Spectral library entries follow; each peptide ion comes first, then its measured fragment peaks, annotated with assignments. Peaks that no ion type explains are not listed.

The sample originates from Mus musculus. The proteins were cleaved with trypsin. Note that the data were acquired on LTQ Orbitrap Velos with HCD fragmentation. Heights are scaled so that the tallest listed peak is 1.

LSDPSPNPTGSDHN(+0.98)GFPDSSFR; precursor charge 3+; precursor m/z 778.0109
110.072 = 0.21 <Imm-H>
120.081 = 0.27 <Imm-F>
157.097 = 0.20 <internal PS-CO>
167.082 = 0.22 <internal PS-H2O>
173.129 = 0.19 <a2>
175.119 = 0.23 <y1>
183.113 = 0.15 <b2-H2O>
184.108 = 0.05 <internal PN-CO>
185.092 = 0.35 <internal PS>
199.109 = 0.04 <internal PT>
201.123 = 0.24 <b2>
212.103 = 0.35 <internal PN>
213.087 = 0.10 <internal DP>
282.109 = 0.05 <internal SDP-H2O>
298.140 = 0.27 <b3-H2O>
300.120 = 0.16 <internal SDP>
316.151 = 0.17 <b3>
354.673 = 0.04 <y6(2+)>
458.186 = 0.04 <internal PTGSD>
496.252 = 0.51 <y4>
708.333 = 0.45 <y6>
712.301 = 0.04 <y13(2+)>
712.801 = 0.05 <y13(2+) 13C>
802.336 = 0.12 <y15-H2O(2+)>
802.841 = 0.14 <y15-NH3(2+)>
811.348 = 1.00 <y15(2+)>
859.861 = 0.04 <y16-NH3(2+)>
868.365 = 0.18 <y16(2+)>
907.890 = 0.12 <y17-H2O(2+)>
912.422 = 0.57 <y8>
916.896 = 0.59 <y17(2+)>
960.406 = 0.05 <y18(2+)>
1000.430 = 0.14 <y19-NH3(2+)>
1027.450 = 0.27 <y9>
1164.509 = 0.15 <y10>
P(correct): 99%